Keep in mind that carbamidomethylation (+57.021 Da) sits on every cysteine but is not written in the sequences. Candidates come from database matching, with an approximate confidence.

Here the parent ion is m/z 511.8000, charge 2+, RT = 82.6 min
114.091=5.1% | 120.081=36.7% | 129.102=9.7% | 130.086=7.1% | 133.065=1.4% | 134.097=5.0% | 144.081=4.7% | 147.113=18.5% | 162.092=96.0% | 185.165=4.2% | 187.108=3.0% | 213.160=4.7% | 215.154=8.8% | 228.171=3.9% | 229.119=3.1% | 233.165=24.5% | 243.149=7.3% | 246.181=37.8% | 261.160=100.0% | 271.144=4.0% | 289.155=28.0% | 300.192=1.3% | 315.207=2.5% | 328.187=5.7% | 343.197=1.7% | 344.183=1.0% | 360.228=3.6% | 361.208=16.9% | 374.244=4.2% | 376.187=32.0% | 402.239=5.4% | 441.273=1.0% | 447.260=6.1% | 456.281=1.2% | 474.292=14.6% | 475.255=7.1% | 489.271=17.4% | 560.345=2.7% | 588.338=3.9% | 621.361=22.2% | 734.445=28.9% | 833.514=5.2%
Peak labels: 147.113 [y1+] | 246.181 [y2+] | 361.208 [y3+] | 474.292 [y4+] | 621.361 [y5+] | 734.445 [y6+] | 833.514 [y7+] | 289.155 [b2+] | 402.239 [b3+] | 129.102 [y1-H2O+] | 130.086 [y1-NH3+] | 228.171 [y2-H2O+] | 343.197 [y3-H2O+] | 344.183 [y3-NH3+] | 456.281 [y4-H2O+] | 271.144 [b2-H2O+] | 162.092 [a1+] | 261.160 [a2+] | 374.244 [a3+] | 185.165 [internal VI-CO] | 213.160 [internal VI] | 229.119 [internal LD] | 328.187 [internal LDV] | 360.228 [internal VIF] | 376.187 [internal FLD] | 475.255 [internal FLDV] | 489.271 [internal IFLD] | 120.081 [immonium F]
Likeliest peptide: [Acetyl]-FVIFLDVK
Certainty: 0.99
Runners-up: n/a
Elemental formula: C52H79N9O12
Calculated monoisotopic mass: 1021.5848 Da
Mass error: +0.6 ppm
Bond coverage: 7 of 7
From protein: Alpha-crystallin A chain (CRYAA, P02489)
Residues: 71-78
Organism: Homo sapiens
Neutral mass: 1021.585 Da

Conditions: The sample under study is from Homo sapiens. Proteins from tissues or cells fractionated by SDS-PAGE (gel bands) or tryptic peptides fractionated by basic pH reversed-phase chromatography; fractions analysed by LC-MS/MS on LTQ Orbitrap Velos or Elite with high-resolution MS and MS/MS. Sample details: clinical group: histologically normal; time: adult; material: retina; extract: SDS-PAGE gel protein fractionation; method: gel fractionation, LTQ Orbitrap Elite; fraction: 20. The protease used was trypsin. Fragmented using HCD.